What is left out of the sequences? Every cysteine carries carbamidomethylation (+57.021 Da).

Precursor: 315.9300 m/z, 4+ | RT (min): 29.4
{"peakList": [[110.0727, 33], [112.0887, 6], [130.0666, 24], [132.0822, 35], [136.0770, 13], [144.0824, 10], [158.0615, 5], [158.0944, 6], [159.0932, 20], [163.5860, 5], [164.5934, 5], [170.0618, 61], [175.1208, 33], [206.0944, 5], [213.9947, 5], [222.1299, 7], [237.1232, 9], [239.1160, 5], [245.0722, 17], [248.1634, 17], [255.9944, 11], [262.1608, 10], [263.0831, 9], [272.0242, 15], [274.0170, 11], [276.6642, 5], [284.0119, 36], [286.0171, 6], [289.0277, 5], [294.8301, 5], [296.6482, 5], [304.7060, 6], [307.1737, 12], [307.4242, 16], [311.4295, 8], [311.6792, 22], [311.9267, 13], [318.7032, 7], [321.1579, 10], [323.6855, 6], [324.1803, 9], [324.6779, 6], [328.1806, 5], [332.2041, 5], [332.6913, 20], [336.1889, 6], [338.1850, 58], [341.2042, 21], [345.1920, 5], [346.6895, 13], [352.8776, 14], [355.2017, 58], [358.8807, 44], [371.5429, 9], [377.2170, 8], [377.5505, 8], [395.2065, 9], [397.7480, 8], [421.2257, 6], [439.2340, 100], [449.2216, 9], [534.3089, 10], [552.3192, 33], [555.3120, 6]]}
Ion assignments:
y1 +R: 175.12
y2 +Y: 338.19
y3 +T: 439.23
y4 +L: 552.32
y4++: 276.66
y5++ +H: 345.19
y8+++ +RKT: 358.88
b5++: 355.20
y1-NH3: 158.09
y2-NH3: 321.16
y3-H2O: 421.23
y4-H2O: 534.31
y5-H2O++: 336.19
b2-NH3++: 163.59
b4-NH3: 555.31
b5-NH3++: 346.69
p-H2O++++: 311.43
p-NH3++++: 311.68
internal TH: 239.12
immonium H: 110.07
immonium R-NH3: 112.09
immonium Y: 136.08
immonium W: 159.09
p-NH3++++ 13C: 311.93
Leading candidate: WRKTHLTYR (0.99)
Chemical formula: C58H89N19O13
Precursor mass error: +1.7 ppm
Backbone bonds with an ion: 6 of 8

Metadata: Taxonomy: Homo sapiens. The protein sample was treated with trypsin for digestion. Precursors were fragmented using HCD.